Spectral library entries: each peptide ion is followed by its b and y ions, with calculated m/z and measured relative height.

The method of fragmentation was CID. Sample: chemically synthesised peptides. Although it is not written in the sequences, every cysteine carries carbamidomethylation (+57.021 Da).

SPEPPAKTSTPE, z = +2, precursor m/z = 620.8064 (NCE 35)
245.113 509 y2
314.135 200 b3
346.161 40 y3
411.187 10 b4
415.716 110 y8 2+
464.243 569 y9 2+
508.240 20 b5
528.764 30 y10 2+
534.241 20 y5
547.280 80 b11 2+
577.290 80 y11 2+
579.277 30 b6
707.372 20 b7
808.420 30 b8
830.425 70 y8
895.452 40 b9
927.478 569 y9
996.500 999 b10
1056.521 40 y10

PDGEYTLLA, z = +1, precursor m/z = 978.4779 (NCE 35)
399.151 160 b4
562.214 160 b5
580.334 30 y5
663.262 140 b6
776.346 609 b7
889.430 999 b8

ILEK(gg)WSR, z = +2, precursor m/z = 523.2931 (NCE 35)
175.119 220 y1
227.175 250 b2
262.151 210 y2
299.682 40 b4 2+
345.688 120 y4 2+
356.218 150 b3
392.721 20 b5 2+
410.209 270 y5 2+
436.237 80 b6 2+
448.230 370 y3
466.751 959 y6 2+
598.356 210 b4
690.368 709 y4
784.435 180 b5
819.411 999 y5
871.467 170 b6
932.495 150 y6

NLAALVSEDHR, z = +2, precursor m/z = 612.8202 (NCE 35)
175.119 10 y1
228.134 200 b2
299.171 300 b3
312.178 280 y2
370.208 240 b4
371.678 40 y6 2+
427.205 90 y3
428.220 30 y7 2+
463.738 100 y8 2+
483.293 260 b5
499.257 589 y9 2+
555.799 60 y10 2+
556.247 210 y4
582.361 250 b6
643.279 999 y5
669.393 40 b7
742.348 899 y6
855.432 569 y7
913.463 120 b9
926.469 539 y8
997.506 350 y9
1050.521 80 b10